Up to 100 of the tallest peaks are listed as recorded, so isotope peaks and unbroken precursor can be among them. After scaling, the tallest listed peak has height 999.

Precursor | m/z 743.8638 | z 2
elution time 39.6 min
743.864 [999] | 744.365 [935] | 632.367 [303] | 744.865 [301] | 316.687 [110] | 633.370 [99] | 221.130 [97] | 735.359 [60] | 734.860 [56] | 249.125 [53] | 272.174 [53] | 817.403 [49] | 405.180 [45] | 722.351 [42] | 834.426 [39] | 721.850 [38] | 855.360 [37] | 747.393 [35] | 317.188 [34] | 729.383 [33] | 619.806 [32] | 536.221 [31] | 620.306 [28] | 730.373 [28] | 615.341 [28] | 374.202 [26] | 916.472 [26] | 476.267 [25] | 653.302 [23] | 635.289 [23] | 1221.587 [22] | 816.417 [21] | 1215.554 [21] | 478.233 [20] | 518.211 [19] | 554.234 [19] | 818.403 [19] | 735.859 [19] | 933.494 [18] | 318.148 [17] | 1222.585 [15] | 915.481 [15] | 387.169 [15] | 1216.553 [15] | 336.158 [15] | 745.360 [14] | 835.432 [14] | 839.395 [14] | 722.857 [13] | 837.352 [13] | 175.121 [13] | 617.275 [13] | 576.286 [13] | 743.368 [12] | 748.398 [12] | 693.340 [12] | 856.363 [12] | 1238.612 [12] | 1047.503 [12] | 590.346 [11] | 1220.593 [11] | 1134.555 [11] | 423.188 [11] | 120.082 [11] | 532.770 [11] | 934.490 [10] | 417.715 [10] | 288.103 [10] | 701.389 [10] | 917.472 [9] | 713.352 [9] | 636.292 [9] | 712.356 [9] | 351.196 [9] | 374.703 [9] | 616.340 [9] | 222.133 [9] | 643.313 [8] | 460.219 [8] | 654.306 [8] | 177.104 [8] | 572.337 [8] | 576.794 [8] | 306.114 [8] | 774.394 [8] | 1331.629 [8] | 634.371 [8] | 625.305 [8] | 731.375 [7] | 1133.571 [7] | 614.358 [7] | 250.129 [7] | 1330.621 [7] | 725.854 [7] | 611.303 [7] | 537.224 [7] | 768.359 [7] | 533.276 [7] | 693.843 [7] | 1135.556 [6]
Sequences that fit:
  TFSSMVSN(deam)GFRPR (99%)
Modified residues: deamidation on N8
Chemical formula: C64H99N19O20S
From protein: Transferrin receptor protein 2 (TFR2, Q9UP52)
Location: 456-468
Organism: Homo sapiens
Order taken from the database: G9-R11
Assigned peaks:
  175.121 y1
  272.174 y2
  632.367 y5
  747.393 y6
  374.202 y6^2
  834.426 y7
  417.715 y7^2
  933.494 y8
  532.770 y9^2
  576.286 y10^2
  1238.612 y11
  619.806 y11^2
  693.340 y12^2
  249.125 b2
  336.158 b3
  423.188 b4
  554.234 b5
  653.302 b6
  855.360 b8
  1215.554 b11
  615.341 y5-NH3
  730.373 y6-NH3
  816.417 y7-H2O
  817.403 y7-NH3
  915.481 y8-H2O
  916.472 y8-NH3
  1047.503 y9-NH3
  1133.571 y10-H2O
  1134.555 y10-NH3
  1220.593 y11-H2O
  1221.587 y11-NH3
  318.148 b3-H2O
  405.180 b4-H2O
  536.221 b5-H2O
  635.289 b6-H2O
  837.352 b8-H2O
  221.130 a2
  625.305 a6
  734.860 precursor-H2O^2
  735.359 precursor-NH3^2
  743.864 precursor^2
  288.103 internal SSM-H2O
  306.114 internal SSM
  120.082 F immonium
  222.133 a2 isotope
  250.129 b2 isotope
  374.703 y6^2 isotope
  533.276 y9^2 isotope
  537.224 b5-H2O isotope
  616.340 y5-NH3 isotope
  620.306 y11^2 isotope
  633.370 y5 isotope
  634.371 y5 2nd isotope
  636.292 b6-H2O isotope
  654.306 b6 isotope
  693.843 y12^2 isotope
  731.375 y6-NH3 isotope
  735.859 precursor-NH3^2 isotope
  744.365 precursor^2 isotope
  744.865 precursor^2 2nd isotope
  745.360 precursor^2 3rd isotope
  748.398 y6 isotope
  818.403 y7-NH3 isotope
  835.432 y7 isotope
  856.363 b8 isotope
  917.472 y8-NH3 isotope
  934.490 y8 isotope
  1135.556 y10-NH3 isotope
  1216.553 b11 isotope
  1222.585 y11-NH3 isotope

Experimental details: This sample is of Homo sapiens origin. Peptides were generated by digestion with trypsin. Method used for fragmentation: HCD.